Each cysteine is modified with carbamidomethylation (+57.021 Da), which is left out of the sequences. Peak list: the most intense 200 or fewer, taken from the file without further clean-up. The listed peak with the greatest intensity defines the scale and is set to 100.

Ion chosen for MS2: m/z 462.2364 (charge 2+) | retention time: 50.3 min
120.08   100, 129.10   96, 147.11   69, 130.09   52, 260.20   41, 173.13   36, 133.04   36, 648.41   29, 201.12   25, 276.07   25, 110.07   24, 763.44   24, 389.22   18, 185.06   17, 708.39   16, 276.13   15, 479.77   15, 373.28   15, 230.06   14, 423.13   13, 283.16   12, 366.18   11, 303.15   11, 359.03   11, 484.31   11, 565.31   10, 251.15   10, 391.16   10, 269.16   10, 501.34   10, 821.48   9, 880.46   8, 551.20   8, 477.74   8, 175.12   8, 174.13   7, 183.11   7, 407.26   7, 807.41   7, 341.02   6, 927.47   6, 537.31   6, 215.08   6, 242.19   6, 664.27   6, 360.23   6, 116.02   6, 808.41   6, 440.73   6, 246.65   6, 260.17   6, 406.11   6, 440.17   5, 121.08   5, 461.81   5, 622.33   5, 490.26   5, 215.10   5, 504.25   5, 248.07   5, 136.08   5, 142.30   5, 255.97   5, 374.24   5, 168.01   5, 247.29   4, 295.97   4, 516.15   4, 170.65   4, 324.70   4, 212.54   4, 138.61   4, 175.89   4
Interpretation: CDFQLLK
Confidence: secure
Monoisotopic mass: 922.4582 Da
Error: +0.0 ppm
Share of listed intensity explained: 58%
Bonds covered: 6 of 6
Protein match: Alpha-2-HS-glycoprotein (AHSG, P02765)
Residues: 114-120
Precursor neutral mass: 922.458 Da
Specificity: one end was not made by the enzyme
Order taken from the database: none
Fragment matches: 147.11 y1+; 260.20 y2+; 373.28 y3+; 501.34 y4+; 648.41 y5+; 324.70 y5++; 763.44 y6+; 276.07 b2+; 423.13 b3+; 551.20 b4+; 664.27 b5+; 129.10 y1-H2O+; 130.09 y1-NH3+; 242.19 y2-H2O+; 484.31 y4-NH3+; 133.04 a1+; 248.07 a2+; 276.13 internal-FQ; 389.22 internal-FQL; 391.16 internal-DFQ; 504.25 internal-DFQL; 120.08 Imm-F; 121.08 Imm-F 13C

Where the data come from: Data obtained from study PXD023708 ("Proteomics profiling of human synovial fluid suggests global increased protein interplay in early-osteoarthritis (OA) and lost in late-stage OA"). Sample origin: Homo sapiens. The sample: material: synovial fluid; clinical group: knee osteoarthritis. Protease for the digest: trypsin. Instrument and fragmentation method: Q Exactive HF-X, HCD.